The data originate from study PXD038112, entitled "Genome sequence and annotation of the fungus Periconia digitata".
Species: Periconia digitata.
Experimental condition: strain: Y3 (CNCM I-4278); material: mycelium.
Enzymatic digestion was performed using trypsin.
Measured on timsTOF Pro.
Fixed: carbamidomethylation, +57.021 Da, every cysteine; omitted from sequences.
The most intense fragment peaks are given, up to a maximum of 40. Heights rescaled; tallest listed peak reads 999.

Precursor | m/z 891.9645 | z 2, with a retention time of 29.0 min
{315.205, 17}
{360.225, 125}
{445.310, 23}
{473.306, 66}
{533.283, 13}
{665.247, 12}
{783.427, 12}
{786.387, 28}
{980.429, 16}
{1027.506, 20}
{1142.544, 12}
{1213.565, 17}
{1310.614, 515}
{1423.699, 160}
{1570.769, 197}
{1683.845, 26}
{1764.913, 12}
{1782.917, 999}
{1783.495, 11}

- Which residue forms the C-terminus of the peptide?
  Lysine, K.

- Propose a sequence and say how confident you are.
  1. VIFLPADDEHLTTPSK (prob. 0.99)

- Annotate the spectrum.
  {"y5": 533.283, "y7": 783.427, "y9": 1027.506, "y10": 1142.544, "y11": 1213.565, "y12": 1310.614, "y13": 1423.699, "y14": 1570.769, "y15": 1683.845, "b3": 360.225, "b4": 473.306, "parent": 1782.917, "int. PADDEH": 665.247}

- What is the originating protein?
  MSP domain-containing protein (PDIGIT_LOCUS11296, A0A9W4ULH9), residues 122 to 137.

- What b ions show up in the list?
  b3 and b4.

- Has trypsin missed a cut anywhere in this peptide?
  None.

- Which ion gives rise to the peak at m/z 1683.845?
  The peak at m/z 1683.845 belongs to y15, i.e. the last 15 residues (IFLPADDEHLTTPSK), charge 1+.